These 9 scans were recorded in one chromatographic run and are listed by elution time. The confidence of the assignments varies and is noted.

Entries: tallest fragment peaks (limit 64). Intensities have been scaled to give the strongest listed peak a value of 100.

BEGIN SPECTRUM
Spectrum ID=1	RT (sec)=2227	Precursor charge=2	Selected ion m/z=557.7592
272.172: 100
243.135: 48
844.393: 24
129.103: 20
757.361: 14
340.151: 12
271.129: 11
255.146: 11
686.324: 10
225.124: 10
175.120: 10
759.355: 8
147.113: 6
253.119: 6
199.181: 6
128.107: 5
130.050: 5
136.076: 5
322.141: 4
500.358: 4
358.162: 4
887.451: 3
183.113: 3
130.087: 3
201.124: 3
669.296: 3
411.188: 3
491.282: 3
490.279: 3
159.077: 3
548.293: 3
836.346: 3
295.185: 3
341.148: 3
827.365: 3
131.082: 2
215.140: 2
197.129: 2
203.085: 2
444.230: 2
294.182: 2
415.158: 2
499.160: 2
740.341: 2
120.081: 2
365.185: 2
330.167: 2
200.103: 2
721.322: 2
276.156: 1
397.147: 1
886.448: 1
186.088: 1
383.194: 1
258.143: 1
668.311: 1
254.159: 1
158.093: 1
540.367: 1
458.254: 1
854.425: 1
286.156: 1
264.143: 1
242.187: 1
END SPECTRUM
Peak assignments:
175.120	y1 +R
272.172	y2 +P
686.324	y6
757.361	y7 +A
844.393	y8 +S
271.129	b2 +(+42.01)-DL
358.162	b3 +S
158.093	y1-17
255.146	y2-17
668.311	y6-18
669.296	y6-17
740.341	y7-17
827.365	y8-17
253.119	b2-18
340.151	b3-18
411.188	b4-18
130.050	a1
243.135	a2
330.167	a3
131.082	internal SA-28
159.077	internal SA
183.113	internal LS-18
186.088	internal QG
200.103	internal AQ
201.124	internal LS
415.158	internal QGND
Possible identities:
#1 (+42.01)-DLSAQGNDPR (prob. 85%)
Elemental formula: C44H71N15O19; Precursor error: -1.1 ppm; Residues whose order the peaks leave open: D1-L2, Q5-D8

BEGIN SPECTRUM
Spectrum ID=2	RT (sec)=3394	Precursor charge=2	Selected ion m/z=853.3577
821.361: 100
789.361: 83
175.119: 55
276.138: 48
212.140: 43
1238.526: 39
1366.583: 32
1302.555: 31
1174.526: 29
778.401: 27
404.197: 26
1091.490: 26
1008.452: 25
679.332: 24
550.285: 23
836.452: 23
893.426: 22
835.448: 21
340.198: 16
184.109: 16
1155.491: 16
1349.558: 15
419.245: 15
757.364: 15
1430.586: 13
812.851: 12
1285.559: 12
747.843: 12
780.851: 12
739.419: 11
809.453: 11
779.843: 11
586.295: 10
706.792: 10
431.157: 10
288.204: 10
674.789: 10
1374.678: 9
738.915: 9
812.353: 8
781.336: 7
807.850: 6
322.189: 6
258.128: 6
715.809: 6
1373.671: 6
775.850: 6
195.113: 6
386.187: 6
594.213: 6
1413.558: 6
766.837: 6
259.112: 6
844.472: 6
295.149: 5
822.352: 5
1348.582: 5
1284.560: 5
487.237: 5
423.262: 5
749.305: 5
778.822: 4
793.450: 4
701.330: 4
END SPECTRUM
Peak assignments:
175.119	y1 +R
288.204	y2 +I
419.245	y3 +M
550.285	y4 +M
679.332	y5 +E
778.401	y6 +V
893.426	y7 +D
1008.452	y8 +D
1430.586	y11 +QMM(+31.99)
779.843	y12^2 +K
276.138	b2 +M(+15.99)K
404.197	b3 +Q
1413.558	y11-17
706.792	y11-18^2
212.140	b2-64
258.128	b2-18
259.112	b2-17
340.198	b3-64
386.187	b3-18
821.361	prec-64^2
Possible identities:
#1 M(+15.99)KQMM(+31.99)DDVEMMIR (prob. 75%)
#2 M(+15.99)KQM(+31.99)MDDVEMMIR (prob. 15%)
These differ only in where the modification sits.

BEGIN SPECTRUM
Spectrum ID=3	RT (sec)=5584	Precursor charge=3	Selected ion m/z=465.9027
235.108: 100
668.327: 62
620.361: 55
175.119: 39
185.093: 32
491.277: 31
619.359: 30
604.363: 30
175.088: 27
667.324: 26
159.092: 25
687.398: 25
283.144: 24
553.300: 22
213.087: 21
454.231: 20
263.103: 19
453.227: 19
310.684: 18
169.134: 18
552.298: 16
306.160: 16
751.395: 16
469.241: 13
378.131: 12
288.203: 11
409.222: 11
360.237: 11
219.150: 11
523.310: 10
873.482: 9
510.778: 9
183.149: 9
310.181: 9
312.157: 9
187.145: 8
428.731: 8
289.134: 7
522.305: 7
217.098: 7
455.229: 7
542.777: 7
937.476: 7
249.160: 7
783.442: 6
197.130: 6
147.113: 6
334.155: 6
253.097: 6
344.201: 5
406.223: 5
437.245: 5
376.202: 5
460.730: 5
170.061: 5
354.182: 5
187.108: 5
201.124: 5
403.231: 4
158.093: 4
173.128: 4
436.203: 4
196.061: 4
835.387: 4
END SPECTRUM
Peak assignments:
175.119	y1 +R
360.237	y2 +K(+57.02)
491.277	y3 +M
604.363	y4 +I
751.395	y5 +M(+15.99)
376.202	y5^2
937.476	y6 +W
469.241	y6^2
542.777	y7^2 +F
213.087	b2 +DP
312.157	b3 +V
158.093	y1-17
687.398	y5-64
344.201	y5-64^2
873.482	y6-64
437.245	y6-64^2
460.730	y6-17^2
510.778	y7-64^2
185.093	a2
159.092	immonium W
Possible identities:
#1 DPVFWM(+15.99)IMK(+57.02)R (prob. 70%)

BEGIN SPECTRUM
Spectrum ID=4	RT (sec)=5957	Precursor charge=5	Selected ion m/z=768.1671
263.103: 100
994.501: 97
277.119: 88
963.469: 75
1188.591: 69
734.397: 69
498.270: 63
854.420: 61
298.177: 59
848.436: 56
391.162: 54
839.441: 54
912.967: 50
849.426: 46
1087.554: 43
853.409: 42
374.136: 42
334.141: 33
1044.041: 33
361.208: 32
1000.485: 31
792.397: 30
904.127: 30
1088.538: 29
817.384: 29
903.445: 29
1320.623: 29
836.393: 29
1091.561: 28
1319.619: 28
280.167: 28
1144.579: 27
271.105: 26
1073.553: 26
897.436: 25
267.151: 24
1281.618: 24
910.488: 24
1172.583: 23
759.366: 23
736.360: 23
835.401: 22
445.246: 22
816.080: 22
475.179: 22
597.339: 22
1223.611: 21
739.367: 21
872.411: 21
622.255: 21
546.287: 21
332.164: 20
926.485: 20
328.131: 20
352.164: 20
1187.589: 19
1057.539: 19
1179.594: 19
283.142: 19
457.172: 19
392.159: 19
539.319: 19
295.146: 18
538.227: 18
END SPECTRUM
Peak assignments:
361.208	y3 +DVK
498.270	y4 +H
597.339	y5 +V
734.397	y6 +H
849.426	y7 +N(+0.98)
963.469	y8 +N
1091.561	y9 +K
546.287	y9^2
839.441	y14^2
912.967	y15^2 +F
994.501	y16^2 +Y
1044.041	y17^2 +V
1087.554	y18^2 +S
1144.579	y19^2 +N
792.397	y20^3 +S
1223.611	y21^2 +A
816.080	y21^3
854.420	y22^3 +D
903.445	y23^3 +F
739.367	b6
853.409	b7 +N
1000.485	b8 +F
1073.553	y9-18
298.177	b3-18
445.246	b4-18
835.401	b7-18
836.393	b7-17
263.103	internal FD
267.151	internal FF-28
277.119	internal FE
295.146	internal FF
334.141	internal FDA
352.164	internal N(+0.98)HV
391.162	internal FEN
Possible identities:
#1 LTTFFENFEFDASNSVYFSKEEIKNN(+0.98)HVHDVK (prob. 60%)
#2 LTTFFENFEFDASNSVYFSKEEIKN(+0.98)NHVHDVK (prob. 35%)
These differ only in where the modification sits.
Organism: Bombyx mori

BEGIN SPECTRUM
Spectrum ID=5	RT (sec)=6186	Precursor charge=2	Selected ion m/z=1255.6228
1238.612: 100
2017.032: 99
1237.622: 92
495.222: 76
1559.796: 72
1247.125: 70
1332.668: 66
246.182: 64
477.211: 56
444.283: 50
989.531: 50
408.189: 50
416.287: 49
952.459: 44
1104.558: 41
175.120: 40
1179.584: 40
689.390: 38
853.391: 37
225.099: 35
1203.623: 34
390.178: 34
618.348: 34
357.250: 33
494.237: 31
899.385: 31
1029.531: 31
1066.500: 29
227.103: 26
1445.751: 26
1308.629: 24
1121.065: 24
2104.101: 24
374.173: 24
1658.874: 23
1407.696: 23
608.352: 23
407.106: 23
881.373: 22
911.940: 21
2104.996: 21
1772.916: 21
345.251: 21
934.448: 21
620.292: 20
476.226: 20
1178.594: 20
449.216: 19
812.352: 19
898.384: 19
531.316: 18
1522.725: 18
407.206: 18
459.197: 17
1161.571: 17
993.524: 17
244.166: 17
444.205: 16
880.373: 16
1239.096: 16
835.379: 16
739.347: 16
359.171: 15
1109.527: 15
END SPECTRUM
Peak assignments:
246.182	y2 +VK
345.251	y3 +V
416.287	y4 +A
531.316	y5 +D
618.348	y6 +S
689.390	y7 +A
989.531	y10 +SNV
1104.558	y11 +D
1203.623	y12 +V
1332.668	y13 +E
1445.751	y14 +I
1559.796	y15 +N
1658.874	y16 +V
1772.916	y17 +N
2017.032	y19 +PF
1121.065	y21^2 +HS
407.206	b3 +(+42.01)-LNH
494.237	b4 +S
1178.594	b10
390.178	b3-17
476.226	b4-18
477.211	b4-17
835.379	b7-17
934.448	b8-17
1161.571	b10-17
853.391	b15-17^2
1247.125	prec-17^2
225.099	internal HS
359.171	internal PFN
Possible identities:
#1 (+42.01)-LNHSPFNVNIEVDSNVASDAVVK (prob. 85%)
Elemental formula: C109H172N30O38; Precursor error: -5.5 ppm; Residues whose order the peaks leave open: L1-N2, P5-F6, S14-V16, V22-K23

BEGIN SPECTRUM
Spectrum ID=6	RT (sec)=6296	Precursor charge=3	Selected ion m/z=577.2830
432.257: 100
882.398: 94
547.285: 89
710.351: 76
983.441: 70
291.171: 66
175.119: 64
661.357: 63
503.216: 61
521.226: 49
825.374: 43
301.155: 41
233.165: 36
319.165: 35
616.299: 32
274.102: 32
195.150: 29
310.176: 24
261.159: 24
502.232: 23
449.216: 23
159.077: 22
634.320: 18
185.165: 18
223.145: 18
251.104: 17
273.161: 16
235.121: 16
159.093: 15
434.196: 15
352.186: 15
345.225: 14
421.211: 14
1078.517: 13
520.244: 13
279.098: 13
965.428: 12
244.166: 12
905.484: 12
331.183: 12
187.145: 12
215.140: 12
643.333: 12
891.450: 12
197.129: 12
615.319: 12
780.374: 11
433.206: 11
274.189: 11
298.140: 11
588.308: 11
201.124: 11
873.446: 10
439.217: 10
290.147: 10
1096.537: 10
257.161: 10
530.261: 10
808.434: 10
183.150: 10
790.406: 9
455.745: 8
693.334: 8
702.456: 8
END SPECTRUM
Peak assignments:
175.119	y1 +R
274.189	y2 +V
345.225	y3 +A
432.257	y4 +S
547.285	y5 +D
710.351	y6 +Y
825.374	y7 +D
882.398	y8 +G
983.441	y9 +T
1096.537	y10 +L
634.320	b5
905.484	b8 +LTG
257.161	y2-17
530.261	y5-17
965.428	y9-18
1078.517	y10-18
159.077	internal TG
187.145	internal LT-28
197.129	internal LT-18
201.124	internal SI
215.140	internal LT
251.104	internal DY-28
274.102	internal TGD
279.098	internal DY
Possible identities:
#1 (+43.01)-LYNSILTGDYDSAVR (prob. 85%)
Elemental formula: C75H116N20O27; Precursor error: -2.7 ppm; Residues whose order the peaks leave open: L1-I5

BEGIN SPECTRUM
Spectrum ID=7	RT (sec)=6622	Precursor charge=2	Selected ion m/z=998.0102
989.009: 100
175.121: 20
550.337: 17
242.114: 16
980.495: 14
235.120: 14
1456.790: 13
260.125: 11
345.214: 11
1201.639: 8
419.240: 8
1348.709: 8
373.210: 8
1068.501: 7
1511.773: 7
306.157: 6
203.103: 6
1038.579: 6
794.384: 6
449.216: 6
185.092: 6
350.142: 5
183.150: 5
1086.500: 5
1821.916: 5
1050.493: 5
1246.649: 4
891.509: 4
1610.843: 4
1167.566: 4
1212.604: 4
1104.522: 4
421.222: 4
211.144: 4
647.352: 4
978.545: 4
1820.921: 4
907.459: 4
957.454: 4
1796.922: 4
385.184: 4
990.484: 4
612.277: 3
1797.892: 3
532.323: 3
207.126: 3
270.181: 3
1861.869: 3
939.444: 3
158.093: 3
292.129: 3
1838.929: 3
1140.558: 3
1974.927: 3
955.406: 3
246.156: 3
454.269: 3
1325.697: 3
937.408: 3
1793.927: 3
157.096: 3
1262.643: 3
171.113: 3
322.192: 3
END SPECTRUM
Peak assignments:
175.121	y1 +R
246.156	y2 +A
891.509	y7
1038.579	y8 +F
1201.639	y9 +Y
1348.709	y10 +F
1511.773	y11 +Y
1610.843	y12 +V
1796.922	y14 +GE
385.184	b3 +(+42.01)-RGE
794.384	b6 +VYF
957.454	b7 +Y
1104.522	b8 +F
1820.921	b14
158.093	y1-17
939.444	b7-18
1086.500	b8-18
989.009	prec-18^2
292.129	internal YQ
1821.916	b14 isotope
Possible identities:
#1 (+42.01)-RGEVYFYFYQQLLAR (prob. 85%)
Elemental formula: C96H135N23O24; Precursor error: +0.4 ppm; Residues whose order the peaks leave open: G2-E3, Y9-L13

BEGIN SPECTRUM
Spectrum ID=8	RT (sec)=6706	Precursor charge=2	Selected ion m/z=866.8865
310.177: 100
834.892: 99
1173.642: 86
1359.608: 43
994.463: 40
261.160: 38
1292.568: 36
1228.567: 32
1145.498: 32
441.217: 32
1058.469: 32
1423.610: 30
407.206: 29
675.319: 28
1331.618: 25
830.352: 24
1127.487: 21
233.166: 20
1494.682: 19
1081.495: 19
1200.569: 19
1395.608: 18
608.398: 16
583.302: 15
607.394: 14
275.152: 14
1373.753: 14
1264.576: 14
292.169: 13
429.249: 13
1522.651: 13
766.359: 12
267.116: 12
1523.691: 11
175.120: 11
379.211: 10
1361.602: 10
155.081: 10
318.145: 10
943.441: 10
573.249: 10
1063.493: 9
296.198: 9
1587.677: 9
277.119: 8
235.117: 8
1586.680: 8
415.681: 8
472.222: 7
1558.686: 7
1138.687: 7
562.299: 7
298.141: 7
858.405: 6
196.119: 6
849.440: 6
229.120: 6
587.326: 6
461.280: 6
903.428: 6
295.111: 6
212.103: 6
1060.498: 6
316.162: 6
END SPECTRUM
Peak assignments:
310.177	y2 +YK
441.217	y3 +M
675.319	y5 +SF
903.428	y7 +LD
407.206	b3 +RLD(+21.98)
830.352	b6 +M(+15.99)FE
415.681	b6^2
943.441	b7 +L
472.222	b7^2
1058.469	b8 +D
1145.498	b9 +S
573.249	b9^2
1292.568	b10 +F
1423.610	b11 +M
1586.680	b12 +Y
292.169	y2-18
1558.686	y12-18
766.359	b6-64
994.463	b8-64
1081.495	b9-64
1127.487	b9-18
1228.567	b10-64
1359.608	b11-64
379.211	a3
1264.576	a10
1395.608	a11
834.892	prec-64^2
1587.677	b12 isotope
Possible identities:
#1 RLDM(+15.99)FELDSFMYK + a sodium ion in place of a proton (+21.982 Da) (site open) (prob. 90%)

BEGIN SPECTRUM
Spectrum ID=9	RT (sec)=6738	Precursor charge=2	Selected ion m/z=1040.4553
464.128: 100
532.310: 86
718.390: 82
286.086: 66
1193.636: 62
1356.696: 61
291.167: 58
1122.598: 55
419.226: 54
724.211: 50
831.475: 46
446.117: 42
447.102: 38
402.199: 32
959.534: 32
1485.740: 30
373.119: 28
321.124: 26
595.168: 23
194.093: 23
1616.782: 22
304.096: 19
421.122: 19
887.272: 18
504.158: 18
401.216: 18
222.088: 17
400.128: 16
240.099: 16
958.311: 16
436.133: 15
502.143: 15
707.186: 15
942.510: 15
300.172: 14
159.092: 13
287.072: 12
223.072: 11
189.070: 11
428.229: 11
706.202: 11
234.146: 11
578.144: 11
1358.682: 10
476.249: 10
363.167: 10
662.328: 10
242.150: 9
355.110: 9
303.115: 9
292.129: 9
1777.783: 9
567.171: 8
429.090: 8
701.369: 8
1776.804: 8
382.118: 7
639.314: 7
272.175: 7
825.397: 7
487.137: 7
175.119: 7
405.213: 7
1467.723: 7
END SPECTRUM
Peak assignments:
234.146	y2 +SK
291.167	y3 +G
419.226	y4 +Q
532.310	y5 +L
718.390	y6 +W
831.475	y7 +L
959.534	y8 +Q
1122.598	y9 +Y
1193.636	y10 +A
1356.696	y11 +Y
1485.740	y12 +E
1616.782	y13 +M
1776.804	y14 +C(+57.02)
304.096	b2 +(+42.01)-M(+15.99)N
464.128	b3 +C(+57.02)
595.168	b4 +M
724.211	b5 +E
887.272	b6 +Y
958.311	b7 +A
401.216	y4-18
402.199	y4-17
701.369	y6-17
942.510	y8-17
1467.723	y12-18
240.099	b2-64
286.086	b2-18
287.072	b2-17
400.128	b3-64
446.117	b3-18
447.102	b3-17
578.144	b4-17
706.202	b5-18
707.186	b5-17
436.133	a3
567.171	a4
242.150	internal QL
272.175	internal LW-28
292.129	internal YQ
300.172	internal LW
363.167	internal AYQ
405.213	internal YQL
421.122	internal C(+57.02)ME
428.229	internal QLW
476.249	internal AYQL
159.092	immonium W
Possible identities:
#1 (+42.01)-M(+15.99)NC(+57.02)MEYAYQLWLQGSK (prob. 35%)

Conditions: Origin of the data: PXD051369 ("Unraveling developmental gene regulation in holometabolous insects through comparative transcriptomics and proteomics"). Source organism: Bombyx mori. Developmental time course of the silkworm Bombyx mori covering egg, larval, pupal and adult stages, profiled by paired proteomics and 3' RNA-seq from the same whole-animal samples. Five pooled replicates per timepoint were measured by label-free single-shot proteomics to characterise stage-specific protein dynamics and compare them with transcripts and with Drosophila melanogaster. Conditions of this sample: material: whole animal; time: pupa, day 3 post-pupation; stage: pupa. Protein cleavage by trypsin. For these measurements the instrument was Orbitrap Exploris 480 and fragmentation was done by HCD.